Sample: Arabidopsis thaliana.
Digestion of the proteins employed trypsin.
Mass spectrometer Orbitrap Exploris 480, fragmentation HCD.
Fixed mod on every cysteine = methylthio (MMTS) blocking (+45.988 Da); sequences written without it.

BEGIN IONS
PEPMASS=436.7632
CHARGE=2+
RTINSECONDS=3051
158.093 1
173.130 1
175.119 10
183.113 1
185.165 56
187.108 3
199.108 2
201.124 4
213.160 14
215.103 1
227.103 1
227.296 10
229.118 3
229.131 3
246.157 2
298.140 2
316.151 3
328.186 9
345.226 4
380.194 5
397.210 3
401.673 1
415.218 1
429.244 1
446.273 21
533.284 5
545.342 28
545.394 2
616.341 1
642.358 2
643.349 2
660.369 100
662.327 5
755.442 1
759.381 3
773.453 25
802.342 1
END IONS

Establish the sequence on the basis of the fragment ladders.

A neutral mass of 871.512 Da follows from the precursor at m/z 436.7632 with charge 2+.

y ions, from the C-terminus, starting at water plus a proton (19.018):
y1 175.119: +156.101 = R
y2 246.157: +71.038 = A
y3 345.226: +99.069 = V
y4 446.273: +101.047 = T
y5 545.342: +99.069 = V
y6 660.369: +115.027 = D
y7 773.453: +113.084 = L/I
Delta (MH+ - last y): 99.07 = V

We read the b series from the N-terminus, starting from a proton (1.007):
b2 213.160: +212.153 = perhaps L/I + V (order unknown)
b3 328.186: +115.026 = D

Match = VLDVTVAR, mass (calc.) = 871.513 Da. The masses do not tell L from I, so that choice is not read from the ladders.

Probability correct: 99%
Peak assignments: y1-17 = 158.093, int VT-28 = 173.130, y1 = 175.119, int VT-18 = 183.113, a2 = 185.165, int DV-28 = 187.108, int VT = 201.124, b2 = 213.160, int DV = 215.103, int LD = 229.118, y2-17 = 229.131, y2 = 246.157, int DVT-18 = 298.140, int DVT = 316.151, b3 = 328.186, y3 = 345.226, int DVTV = 415.218, y4-17 = 429.244, y4 = 446.273, y5 = 545.342, y6-18 = 642.358, y6-17 = 643.349, y6 = 660.369, y7-18 = 755.442, y7 = 773.453